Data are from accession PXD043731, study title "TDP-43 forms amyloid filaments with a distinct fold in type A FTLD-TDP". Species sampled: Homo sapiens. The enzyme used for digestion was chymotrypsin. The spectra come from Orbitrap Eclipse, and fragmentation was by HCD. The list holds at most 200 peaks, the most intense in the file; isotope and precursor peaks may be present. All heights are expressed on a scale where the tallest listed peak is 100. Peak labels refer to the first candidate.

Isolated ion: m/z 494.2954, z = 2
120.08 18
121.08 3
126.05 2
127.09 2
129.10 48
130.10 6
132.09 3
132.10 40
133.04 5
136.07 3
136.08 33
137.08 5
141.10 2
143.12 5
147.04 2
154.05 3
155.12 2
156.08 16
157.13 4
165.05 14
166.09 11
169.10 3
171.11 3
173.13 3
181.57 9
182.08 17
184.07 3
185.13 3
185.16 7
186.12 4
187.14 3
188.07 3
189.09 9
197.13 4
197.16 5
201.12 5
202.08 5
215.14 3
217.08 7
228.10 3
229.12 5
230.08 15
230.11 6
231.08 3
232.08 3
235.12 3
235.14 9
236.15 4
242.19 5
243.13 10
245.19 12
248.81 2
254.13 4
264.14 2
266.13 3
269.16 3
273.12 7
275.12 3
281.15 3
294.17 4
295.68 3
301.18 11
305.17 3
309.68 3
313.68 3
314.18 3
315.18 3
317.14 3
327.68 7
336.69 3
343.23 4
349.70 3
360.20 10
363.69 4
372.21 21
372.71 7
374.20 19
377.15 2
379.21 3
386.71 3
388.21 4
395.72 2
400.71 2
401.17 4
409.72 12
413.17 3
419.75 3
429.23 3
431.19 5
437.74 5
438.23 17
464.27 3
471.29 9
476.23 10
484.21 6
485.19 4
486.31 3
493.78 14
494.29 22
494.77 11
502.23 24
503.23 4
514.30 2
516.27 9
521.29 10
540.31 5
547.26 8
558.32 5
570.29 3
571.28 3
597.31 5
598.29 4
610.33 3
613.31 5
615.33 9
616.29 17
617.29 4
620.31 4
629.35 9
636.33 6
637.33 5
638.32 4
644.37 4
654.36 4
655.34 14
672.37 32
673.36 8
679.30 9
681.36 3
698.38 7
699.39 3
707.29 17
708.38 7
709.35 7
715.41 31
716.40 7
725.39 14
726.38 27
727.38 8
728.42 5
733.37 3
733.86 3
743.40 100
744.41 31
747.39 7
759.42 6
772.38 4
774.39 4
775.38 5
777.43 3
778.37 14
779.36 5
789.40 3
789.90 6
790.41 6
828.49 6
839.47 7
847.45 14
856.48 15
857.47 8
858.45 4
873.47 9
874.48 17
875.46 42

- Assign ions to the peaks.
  [(743.40, "b7"), (132.10, "y1"), (672.37, "b6"), (715.41, "a7"), (744.41, "b7 13C"), (726.38, "b7-NH3"), (494.29, "precursor^2"), (372.21, "b7^2"), (856.48, "b8"), (655.34, "b6-NH3"), (725.39, "b7-H2O"), (245.19, "y2"), (471.29, "b4"), (727.38, "b7-NH3 13C"), (839.47, "b8-NH3"), (372.71, "b7^2 13C"), (273.12, "int SNA"), (327.68, "b6-H2O^2"), (828.49, "a8"), (558.32, "b5"), (540.31, "b5-H2O"), (242.19, "b2"), (363.69, "b7-NH3^2"), (654.36, "b6-H2O"), (343.23, "b3"), (644.37, "a6"), (317.14, "int TQS"), (336.69, "b6^2")]

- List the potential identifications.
  KITQSNAIL - 99%

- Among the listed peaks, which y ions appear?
  y1 and y2.